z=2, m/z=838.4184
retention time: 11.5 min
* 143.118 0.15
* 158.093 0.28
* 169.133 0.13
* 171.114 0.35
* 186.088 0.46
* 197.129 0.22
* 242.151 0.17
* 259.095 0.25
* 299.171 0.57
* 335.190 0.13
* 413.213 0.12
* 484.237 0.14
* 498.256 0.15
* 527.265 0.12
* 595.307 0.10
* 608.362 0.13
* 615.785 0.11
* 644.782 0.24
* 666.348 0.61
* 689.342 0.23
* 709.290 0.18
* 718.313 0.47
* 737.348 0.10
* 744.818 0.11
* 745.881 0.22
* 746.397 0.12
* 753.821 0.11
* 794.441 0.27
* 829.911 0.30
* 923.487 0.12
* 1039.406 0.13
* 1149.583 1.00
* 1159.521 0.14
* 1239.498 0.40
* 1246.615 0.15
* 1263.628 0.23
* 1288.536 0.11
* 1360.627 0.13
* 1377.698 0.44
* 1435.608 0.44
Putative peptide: NAINNPEEKPAYSTK
Conf.: very high
Alternatives: none
Share of listed intensity explained: 54% | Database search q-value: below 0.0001 | Source protein: Redoxin domain protein (Celly_2267, F0RG96) | Protein positions: 346-360 | Neutral mass: 1674.822 Da | Order not shown by the fragments: N1-A2, P6-E7, P10-A11, S13-K15
Fragment annotation:
* 143.118 0.15 n/a
* 158.093 0.28 a2
* 169.133 0.13 n/a
* 171.114 0.35 n/a
* 186.088 0.46 b2
* 197.129 0.22 n/a
* 242.151 0.17 n/a
* 259.095 0.25 int EE
* 299.171 0.57 b3
* 335.190 0.13 y3
* 413.213 0.12 b4
* 484.237 0.14 n/a
* 498.256 0.15 y4
* 527.265 0.12 b5
* 595.307 0.10 n/a
* 608.362 0.13 n/a
* 615.785 0.11 n/a
* 644.782 0.24 n/a
* 666.348 0.61 y6
* 689.342 0.23 y12++
* 709.290 0.18 n/a
* 718.313 0.47 n/a
* 737.348 0.10 n/a
* 744.818 0.11 n/a
* 745.881 0.22 y13++
* 746.397 0.12 n/a
* 753.821 0.11 n/a
* 794.441 0.27 y7
* 829.911 0.30 parent-NH3++
* 923.487 0.12 y8
* 1039.406 0.13 n/a
* 1149.583 1.00 y10
* 1159.521 0.14 n/a
* 1239.498 0.40 n/a
* 1246.615 0.15 y11-NH3
* 1263.628 0.23 y11
* 1288.536 0.11 n/a
* 1360.627 0.13 y12-NH3
* 1377.698 0.44 n/a
* 1435.608 0.44 n/a

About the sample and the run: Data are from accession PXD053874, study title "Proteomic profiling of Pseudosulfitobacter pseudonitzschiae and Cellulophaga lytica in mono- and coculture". The study covers Cellulophaga lytica and Pseudosulfitobacter pseudonitzschiae. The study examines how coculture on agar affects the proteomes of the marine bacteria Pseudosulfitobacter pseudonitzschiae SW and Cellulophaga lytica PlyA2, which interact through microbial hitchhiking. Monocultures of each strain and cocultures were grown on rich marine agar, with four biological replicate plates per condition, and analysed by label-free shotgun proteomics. Experimental condition: material: cells from agar colonies; medium: RMAR agar (1.2% agar). Proteolytic enzyme: trypsin. Fragmentation by HCD; spectra measured on Orbitrap Exploris 480.